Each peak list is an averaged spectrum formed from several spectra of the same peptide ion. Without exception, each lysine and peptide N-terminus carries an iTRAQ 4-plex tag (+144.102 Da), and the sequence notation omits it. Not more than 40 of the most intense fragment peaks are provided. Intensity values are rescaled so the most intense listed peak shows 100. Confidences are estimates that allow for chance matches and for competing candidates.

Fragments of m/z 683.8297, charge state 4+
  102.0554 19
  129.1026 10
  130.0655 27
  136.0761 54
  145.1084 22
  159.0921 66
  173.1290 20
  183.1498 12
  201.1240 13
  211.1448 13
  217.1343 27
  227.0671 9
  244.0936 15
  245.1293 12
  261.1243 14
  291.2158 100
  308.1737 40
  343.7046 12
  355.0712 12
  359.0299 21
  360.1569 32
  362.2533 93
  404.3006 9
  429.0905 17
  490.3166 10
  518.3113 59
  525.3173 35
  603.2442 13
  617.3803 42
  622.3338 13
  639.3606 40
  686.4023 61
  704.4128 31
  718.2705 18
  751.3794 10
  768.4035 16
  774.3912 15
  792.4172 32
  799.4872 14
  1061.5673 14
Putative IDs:
* YPIVSIEDPFDQDDWENYAK, 99%
PTMs: only the fixed ones | Elemental formula: C120[13C]6H178N26[15N]2O40 | Cleavages seen: 10 of 19
Annotation:
102.0554: immonium E
136.0761: immonium Y
145.1084: tag ion
159.0921: immonium W
173.1290: internal SI-28
183.1498: internal PI-28
201.1240: internal SI
211.1448: internal PI
217.1343: internal PF-28
244.0936: internal DQ
245.1293: internal PF
291.2158: y1
308.1737: b1
360.1569: internal DPF
362.2533: y2
490.3166: a3
518.3113: b3
525.3173: y3
603.2442: internal PFDQD
617.3803: b4
622.3338: y4-17
639.3606: y4
686.4023: b5-18
704.4128: b5
718.2705: internal PFDQDD
751.3794: y5-17
768.4035: y5
799.4872: b6-18
1061.5673: b8

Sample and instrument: Sample: Plasmodium falciparum. Fragmentation by HCD.